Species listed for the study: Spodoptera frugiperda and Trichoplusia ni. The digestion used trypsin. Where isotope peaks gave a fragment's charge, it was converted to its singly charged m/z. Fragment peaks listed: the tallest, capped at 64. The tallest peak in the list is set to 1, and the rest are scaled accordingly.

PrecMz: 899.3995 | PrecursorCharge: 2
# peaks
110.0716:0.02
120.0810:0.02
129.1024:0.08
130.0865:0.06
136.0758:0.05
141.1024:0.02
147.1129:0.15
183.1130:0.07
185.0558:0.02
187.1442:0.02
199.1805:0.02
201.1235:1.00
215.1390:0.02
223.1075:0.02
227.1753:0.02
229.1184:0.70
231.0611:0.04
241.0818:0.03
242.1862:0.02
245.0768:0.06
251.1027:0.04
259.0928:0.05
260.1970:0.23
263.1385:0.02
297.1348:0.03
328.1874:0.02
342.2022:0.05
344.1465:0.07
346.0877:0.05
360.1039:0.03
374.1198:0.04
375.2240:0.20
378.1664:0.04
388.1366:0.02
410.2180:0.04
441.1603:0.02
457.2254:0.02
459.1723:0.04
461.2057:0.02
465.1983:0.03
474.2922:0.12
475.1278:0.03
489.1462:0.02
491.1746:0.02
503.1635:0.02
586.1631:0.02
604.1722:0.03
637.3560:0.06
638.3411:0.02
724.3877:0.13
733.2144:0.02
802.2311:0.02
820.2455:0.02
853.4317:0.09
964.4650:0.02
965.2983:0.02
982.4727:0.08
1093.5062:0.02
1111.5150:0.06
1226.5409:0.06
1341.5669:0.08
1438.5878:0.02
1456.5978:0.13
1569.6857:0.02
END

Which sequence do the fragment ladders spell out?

The precursor sits at m/z 899.3995 with charge 2+, so the neutral mass is 1796.784 Da.

y ladder (C-terminus first), start = water + proton (19.018):
y1 147.1129: +128.0951 = K
y2 260.1970: +113.0841 = L/I
y3 375.2240: +115.0270 = D
y4 474.2922: +99.0682 = V
y5 637.3560: +163.0638 = Y
y6 724.3877: +87.0317 = S
y7 853.4317: +129.0440 = E
y8 982.4727: +129.0410 = E
y9 1111.5150: +129.0423 = E
y10 1226.5409: +115.0259 = D
y11 1341.5669: +115.0260 = D
y12 1456.5978: +115.0309 = D
y13 1569.6857: +113.0879 = L/I
From the last y ion up to MH+: 228.11 = maybe D + L/I, or E + V, or M + P; order not shown

b series (read from the N-terminus; start 1.007, a proton):
b2 229.1184: +228.1111 = maybe D + L/I, or E + V, or M + P; order not shown
b3 342.2022: +113.0838 = L/I
b4 457.2254: +115.0232 = D

What the steps support is (228.1111 Da)LDDDEEESYVDLK; they leave the rest open. Mass does not tell L from I, so L stands for either.

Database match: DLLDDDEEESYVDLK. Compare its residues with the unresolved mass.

228.1111: DL, 228.111 by calculation
The peptide's calculated mass is 1796.784 Da.

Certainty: 0.99
Peak identities: {"y1-H2O": 129.1024, "y1-NH3": 130.0865, "imm. Y": 136.0758, "y1": 147.1129, "int(LL-CO)": 199.1805, "a2": 201.1235, "int(SY-CO)": 223.1075, "int(LL)": 227.1753, "b2": 229.1184, "int(DD)": 231.0611, "int(EE-H2O)": 241.0818, "y2-H2O": 242.1862, "int(DE)": 245.0768, "int(SY)": 251.1027, "int(EE)": 259.0928, "y2": 260.1970, "int(YV)": 263.1385, "int(VDL)": 328.1874, "b3": 342.2022, "int(LDD)": 344.1465, "int(DDD)": 346.0877, "int(DDE)": 360.1039, "int(DEE)": 374.1198, "y3": 375.2240, "int(YVD)": 378.1664, "int(EEE)": 388.1366, "b4": 457.2254, "int(LDDD)": 459.1723, "int(SYVD)": 465.1983, "y4": 474.2922, "int(DDDE)": 475.1278, "int(DDEE)": 489.1462, "int(DEEE)": 503.1635, "y5": 637.3560, "y6": 724.3877, "y7": 853.4317, "y8-H2O": 964.4650, "y8": 982.4727, "y9-H2O": 1093.5062, "y9": 1111.5150, "y10": 1226.5409, "y11": 1341.5669, "y12-H2O": 1438.5878, "y12": 1456.5978, "y13": 1569.6857}